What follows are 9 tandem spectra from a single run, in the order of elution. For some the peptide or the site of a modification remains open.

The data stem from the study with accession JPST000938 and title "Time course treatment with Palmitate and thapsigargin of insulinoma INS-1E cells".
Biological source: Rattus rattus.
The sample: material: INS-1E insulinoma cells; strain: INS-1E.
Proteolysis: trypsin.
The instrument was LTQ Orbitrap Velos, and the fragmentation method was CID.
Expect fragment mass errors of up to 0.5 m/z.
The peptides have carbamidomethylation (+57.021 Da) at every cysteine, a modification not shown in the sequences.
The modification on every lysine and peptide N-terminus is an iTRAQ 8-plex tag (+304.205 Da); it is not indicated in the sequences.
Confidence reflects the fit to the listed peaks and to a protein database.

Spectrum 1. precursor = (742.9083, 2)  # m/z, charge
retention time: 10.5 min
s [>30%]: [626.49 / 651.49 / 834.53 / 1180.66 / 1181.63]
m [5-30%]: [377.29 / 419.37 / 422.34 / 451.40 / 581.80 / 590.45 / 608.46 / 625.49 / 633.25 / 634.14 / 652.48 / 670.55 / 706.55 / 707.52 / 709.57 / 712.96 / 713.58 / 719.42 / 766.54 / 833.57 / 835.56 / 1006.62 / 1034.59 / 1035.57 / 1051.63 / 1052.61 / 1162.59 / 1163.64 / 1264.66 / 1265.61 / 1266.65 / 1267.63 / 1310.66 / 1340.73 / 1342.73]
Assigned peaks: {"y1": 451.40, "b2": 590.45, "y3": 651.49, "y3 isotope": 652.48, "b3": 719.42, "y4": 766.54, "b4": 834.53, "b4 isotope": 835.56, "y6-H2O or a6": 1006.62, "b6": 1034.59, "b6 isotope": 1035.57}
Interpretation: REEDAEK
Confidence: uncertain

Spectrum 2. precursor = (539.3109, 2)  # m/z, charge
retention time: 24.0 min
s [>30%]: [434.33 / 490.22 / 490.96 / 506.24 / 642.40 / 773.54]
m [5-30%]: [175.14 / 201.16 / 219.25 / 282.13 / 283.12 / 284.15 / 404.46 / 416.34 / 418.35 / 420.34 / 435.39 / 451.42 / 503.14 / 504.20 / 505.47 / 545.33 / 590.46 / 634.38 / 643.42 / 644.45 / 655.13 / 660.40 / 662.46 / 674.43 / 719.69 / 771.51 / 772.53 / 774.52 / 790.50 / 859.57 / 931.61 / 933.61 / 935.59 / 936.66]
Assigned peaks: nothing assigned
Interpretation: unassigned

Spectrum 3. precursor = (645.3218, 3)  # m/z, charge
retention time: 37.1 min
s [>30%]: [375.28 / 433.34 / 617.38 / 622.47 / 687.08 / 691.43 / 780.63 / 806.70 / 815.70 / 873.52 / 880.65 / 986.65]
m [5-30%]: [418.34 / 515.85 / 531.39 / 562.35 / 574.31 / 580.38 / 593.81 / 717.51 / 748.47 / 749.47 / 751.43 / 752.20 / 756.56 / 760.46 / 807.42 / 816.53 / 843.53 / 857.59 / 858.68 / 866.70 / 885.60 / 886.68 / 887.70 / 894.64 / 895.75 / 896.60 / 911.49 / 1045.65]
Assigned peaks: {"y3": 375.28, "b1": 433.34, "b2": 562.35, "y9²⁺": 593.81, "y5": 617.38, "y10²⁺": 622.47, "y11²⁺": 687.08, "b3": 691.43, "b4": 748.47, "b4 isotope": 749.47, "y12²⁺": 751.43, "b10²⁺": 780.63, "y7-NH3": 843.53, "b12²⁺": 880.65, "b5": 911.49}
Interpretation: QEEGYYSRLEAER
Confidence: secure

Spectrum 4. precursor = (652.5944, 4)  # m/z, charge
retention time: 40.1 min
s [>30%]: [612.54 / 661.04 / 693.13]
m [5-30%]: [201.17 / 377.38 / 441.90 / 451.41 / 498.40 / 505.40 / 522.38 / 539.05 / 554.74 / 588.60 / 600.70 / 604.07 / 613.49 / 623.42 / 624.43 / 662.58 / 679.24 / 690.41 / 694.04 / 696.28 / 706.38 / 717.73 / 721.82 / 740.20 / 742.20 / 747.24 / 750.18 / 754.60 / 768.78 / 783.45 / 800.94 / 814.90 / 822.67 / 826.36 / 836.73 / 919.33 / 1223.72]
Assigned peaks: {"b3²⁺": 377.38, "b4²⁺": 441.90, "y1": 451.41, "b5²⁺": 498.40, "y2-NH3": 505.40, "y2": 522.38, "b6²⁺": 554.74, "b7²⁺": 612.54, "y3": 623.42, "b2": 624.43, "y9²⁺": 693.13, "b14³⁺": 696.28, "b7": 1223.72}
Interpretation: RYEEILDAREEEM[Oxidation]TAK
Confidence: probable

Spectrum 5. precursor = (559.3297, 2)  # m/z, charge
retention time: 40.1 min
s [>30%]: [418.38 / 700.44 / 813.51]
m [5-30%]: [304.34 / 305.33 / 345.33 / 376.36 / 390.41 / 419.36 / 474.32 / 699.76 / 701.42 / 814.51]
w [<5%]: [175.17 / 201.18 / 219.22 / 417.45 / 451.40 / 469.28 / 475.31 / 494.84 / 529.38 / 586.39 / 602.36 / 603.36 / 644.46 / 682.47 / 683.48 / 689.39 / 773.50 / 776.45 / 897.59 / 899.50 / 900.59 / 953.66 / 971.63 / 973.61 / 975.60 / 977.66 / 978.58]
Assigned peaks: {"y1": 175.17, "y3": 345.33, "a1": 390.41, "b1": 418.38, "b1 isotope": 419.36, "y4": 474.32, "y4 isotope": 475.31, "y5-NH3": 586.39, "b3": 644.46, "y6": 700.44, "y6 isotope": 701.42, "b4": 773.50}
Interpretation: LPEELGR
Confidence: favoured
Lower-ranked matches: IPEELGR - outside chance; LPEEIGR - outside chance
The I/L forms fit the peaks equally well.

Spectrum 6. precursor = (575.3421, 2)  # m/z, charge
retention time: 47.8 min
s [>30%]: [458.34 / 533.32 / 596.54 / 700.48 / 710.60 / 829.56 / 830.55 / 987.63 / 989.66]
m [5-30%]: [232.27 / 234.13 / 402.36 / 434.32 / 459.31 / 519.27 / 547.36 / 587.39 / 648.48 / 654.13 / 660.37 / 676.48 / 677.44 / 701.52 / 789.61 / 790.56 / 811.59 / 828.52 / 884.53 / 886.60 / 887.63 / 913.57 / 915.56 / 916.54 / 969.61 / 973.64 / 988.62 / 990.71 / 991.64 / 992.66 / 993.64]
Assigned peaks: nothing assigned
Interpretation: none found

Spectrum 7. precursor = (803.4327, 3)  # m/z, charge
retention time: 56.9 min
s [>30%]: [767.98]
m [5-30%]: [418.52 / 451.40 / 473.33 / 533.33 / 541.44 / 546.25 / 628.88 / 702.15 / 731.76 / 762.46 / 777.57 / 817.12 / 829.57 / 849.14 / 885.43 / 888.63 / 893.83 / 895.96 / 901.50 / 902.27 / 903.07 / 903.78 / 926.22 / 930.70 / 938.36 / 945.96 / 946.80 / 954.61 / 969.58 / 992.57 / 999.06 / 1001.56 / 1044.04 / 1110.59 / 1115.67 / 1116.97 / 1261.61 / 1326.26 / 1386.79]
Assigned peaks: nothing assigned
Interpretation: no reliable match

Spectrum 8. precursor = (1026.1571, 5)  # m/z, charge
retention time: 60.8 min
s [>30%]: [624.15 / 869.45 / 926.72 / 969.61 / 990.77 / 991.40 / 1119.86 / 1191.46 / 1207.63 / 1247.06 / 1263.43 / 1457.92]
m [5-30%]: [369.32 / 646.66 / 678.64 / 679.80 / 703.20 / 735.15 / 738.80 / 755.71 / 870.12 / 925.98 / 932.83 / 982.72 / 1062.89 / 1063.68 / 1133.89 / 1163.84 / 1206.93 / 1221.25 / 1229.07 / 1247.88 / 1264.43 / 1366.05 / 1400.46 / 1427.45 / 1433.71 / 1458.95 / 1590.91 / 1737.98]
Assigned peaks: nothing assigned
Interpretation: unassigned

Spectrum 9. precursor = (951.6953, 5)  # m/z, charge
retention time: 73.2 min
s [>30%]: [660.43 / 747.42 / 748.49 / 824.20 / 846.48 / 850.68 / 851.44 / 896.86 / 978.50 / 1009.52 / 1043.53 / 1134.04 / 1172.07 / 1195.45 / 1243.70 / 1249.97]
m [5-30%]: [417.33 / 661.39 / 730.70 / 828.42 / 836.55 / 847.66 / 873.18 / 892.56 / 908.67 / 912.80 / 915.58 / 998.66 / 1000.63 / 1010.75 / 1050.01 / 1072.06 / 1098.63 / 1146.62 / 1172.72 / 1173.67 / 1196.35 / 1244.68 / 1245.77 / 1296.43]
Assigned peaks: nothing assigned
Interpretation: no confident match